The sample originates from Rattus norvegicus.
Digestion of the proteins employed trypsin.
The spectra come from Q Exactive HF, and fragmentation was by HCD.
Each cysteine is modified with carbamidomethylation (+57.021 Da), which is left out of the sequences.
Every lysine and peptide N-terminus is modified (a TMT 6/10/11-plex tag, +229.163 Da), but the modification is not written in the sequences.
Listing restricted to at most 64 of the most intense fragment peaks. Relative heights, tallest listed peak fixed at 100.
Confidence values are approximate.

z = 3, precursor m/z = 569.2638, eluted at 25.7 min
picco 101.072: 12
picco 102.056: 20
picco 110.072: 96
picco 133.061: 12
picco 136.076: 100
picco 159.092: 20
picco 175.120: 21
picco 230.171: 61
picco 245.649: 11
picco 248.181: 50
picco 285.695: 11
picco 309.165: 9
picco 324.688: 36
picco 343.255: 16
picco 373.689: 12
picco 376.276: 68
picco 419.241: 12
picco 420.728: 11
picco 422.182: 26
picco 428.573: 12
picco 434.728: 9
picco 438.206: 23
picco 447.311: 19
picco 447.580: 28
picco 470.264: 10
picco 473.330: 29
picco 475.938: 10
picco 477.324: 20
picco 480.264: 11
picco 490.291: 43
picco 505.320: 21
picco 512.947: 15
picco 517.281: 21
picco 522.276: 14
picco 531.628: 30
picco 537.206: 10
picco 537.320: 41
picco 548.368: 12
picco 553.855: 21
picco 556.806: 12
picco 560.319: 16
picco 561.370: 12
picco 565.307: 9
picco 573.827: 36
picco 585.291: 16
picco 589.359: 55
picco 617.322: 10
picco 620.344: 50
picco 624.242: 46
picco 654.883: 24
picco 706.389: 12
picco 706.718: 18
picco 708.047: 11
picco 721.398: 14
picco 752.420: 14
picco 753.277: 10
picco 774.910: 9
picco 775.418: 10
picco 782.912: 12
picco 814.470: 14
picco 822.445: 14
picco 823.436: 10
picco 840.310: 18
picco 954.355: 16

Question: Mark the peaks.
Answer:
mz,ion
136.076,imm Y
230.171,tag ion
589.359,b3+
624.242,y5+
490.291,b2+
422.182,y3+
175.120,y1+
102.056,imm E
840.310,y7+
343.255,b1+
954.355,y8+
752.420,b4+
561.370,a3+
753.277,y6+
537.206,y4+

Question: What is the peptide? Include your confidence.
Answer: LM[Oxidation]VYNSESDSCR
Assignment confidence: 99%